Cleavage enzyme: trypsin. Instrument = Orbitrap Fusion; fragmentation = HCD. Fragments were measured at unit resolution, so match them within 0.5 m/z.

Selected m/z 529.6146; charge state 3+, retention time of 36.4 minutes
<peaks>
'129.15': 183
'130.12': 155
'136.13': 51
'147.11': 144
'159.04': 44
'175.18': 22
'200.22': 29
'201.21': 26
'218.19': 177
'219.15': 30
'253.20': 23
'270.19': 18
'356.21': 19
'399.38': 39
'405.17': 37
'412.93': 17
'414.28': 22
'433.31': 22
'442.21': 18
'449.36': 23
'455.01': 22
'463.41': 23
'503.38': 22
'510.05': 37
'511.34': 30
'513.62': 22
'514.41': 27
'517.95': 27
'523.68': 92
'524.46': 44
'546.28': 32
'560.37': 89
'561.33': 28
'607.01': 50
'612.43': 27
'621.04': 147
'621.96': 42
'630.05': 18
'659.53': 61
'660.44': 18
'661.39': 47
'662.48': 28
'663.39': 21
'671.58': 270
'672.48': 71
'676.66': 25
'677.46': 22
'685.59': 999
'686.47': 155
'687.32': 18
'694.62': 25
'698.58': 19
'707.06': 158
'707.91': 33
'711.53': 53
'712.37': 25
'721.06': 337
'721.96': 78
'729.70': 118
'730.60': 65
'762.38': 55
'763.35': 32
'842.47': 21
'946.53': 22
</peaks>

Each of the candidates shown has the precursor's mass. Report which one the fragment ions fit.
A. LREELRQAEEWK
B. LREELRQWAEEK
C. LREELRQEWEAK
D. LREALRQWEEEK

(C)

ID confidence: high
Peak labels: 685.59 (b10++), 721.06 (b11++), 129.15 (y1-H2O), 218.19 (y2), 621.04 (b9++), 147.11 (y1), 523.68 (p-H2O+++), 659.53 (y10++), 159.04 (imm W), 463.41 (b7++), 253.20 (b2-NH3), 946.53 (y7), 270.19 (b2)